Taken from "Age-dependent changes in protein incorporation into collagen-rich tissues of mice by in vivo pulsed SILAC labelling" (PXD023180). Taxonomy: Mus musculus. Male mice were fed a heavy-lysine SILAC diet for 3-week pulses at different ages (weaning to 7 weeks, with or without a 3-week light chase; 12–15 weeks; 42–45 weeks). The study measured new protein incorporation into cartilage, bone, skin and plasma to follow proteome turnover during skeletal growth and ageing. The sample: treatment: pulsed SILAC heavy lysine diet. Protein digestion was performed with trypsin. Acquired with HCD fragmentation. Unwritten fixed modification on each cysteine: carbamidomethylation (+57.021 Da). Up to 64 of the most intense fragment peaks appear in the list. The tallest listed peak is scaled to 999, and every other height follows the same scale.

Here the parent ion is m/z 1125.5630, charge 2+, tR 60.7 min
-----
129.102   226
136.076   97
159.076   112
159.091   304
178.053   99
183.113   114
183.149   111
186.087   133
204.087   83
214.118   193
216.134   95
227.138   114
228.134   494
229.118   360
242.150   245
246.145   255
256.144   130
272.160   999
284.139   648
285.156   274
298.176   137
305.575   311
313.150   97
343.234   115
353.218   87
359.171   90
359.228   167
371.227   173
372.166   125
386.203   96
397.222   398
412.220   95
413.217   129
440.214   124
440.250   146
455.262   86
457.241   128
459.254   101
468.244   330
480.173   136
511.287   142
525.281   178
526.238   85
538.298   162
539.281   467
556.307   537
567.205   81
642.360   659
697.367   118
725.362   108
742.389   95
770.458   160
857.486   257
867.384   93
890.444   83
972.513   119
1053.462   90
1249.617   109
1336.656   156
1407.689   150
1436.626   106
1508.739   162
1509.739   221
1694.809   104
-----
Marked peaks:
ion	m/z
imm Y	136.076
b2	159.076
imm W	159.091
int NA	186.087
int VN	214.118
int SK	216.134
y2-H2O	228.134
y2-NH3	229.118
int IQ	242.150
y2	246.145
int PW-CO	256.144
b3	272.160
int PW	284.139
int VNA	285.156
a4	343.234
b4-H2O	353.218
int AWT	359.171
y3	359.228
b4	371.227
int NAW	372.166
int PWI	397.222
b5-NH3	468.244
int SNYD	480.173
int PWIQ	525.281
b6-H2O	538.298
b6-NH3	539.281
b6	556.307
y5	642.360
b7-NH3	725.362
b7	742.389
y6	770.458
y7	857.486
y8	972.513
y10	1249.617
y11	1336.656
y12	1407.689
y13	1508.739
y13 isotope	1509.739
y14	1694.809
Likeliest peptide: TGIVNAWTASNYDSKPWIQV (99%)
Precursor mass error: -0.1 ppm | Bonds covered: 14 of 19 | Peptide ends: one end was not made by the enzyme | Residues the ladder does not order: T1-G2, N5-A6, N11-Y12, P16-W17, Q19-V20